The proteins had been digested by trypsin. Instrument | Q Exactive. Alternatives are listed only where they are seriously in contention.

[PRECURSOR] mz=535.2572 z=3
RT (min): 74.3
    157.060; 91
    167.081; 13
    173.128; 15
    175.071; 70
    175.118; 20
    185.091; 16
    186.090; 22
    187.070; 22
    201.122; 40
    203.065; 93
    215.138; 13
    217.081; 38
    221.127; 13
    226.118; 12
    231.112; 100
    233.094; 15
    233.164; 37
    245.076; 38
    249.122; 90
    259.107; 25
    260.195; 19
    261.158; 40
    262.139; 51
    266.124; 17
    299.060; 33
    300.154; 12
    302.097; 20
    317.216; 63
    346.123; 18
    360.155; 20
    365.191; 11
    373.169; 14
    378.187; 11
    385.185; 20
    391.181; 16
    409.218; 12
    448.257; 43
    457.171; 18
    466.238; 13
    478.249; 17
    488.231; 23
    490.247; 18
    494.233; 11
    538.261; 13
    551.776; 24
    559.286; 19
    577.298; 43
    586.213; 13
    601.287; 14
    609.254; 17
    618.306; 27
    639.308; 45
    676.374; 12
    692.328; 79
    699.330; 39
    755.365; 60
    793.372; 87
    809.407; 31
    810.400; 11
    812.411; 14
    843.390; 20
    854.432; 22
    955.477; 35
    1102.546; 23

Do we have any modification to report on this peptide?
The answer is no.

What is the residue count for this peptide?
Residues: 14.

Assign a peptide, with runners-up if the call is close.
SDEGLFTVHQVDEK
Confidence in the match: 98%

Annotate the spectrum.
175.071 a2+; 203.065 b2+; 300.154 internal EGL; 302.097 internal DEG; 365.191 internal VHQ; 373.169 y3-H2O+; 378.187 y6++; 391.181 y3+; 466.238 internal TVHQ; 490.247 y4+; 551.776 y9++; 618.306 y5+; 755.365 y6+; 854.432 y7+; 955.477 y8+; 1102.546 y9+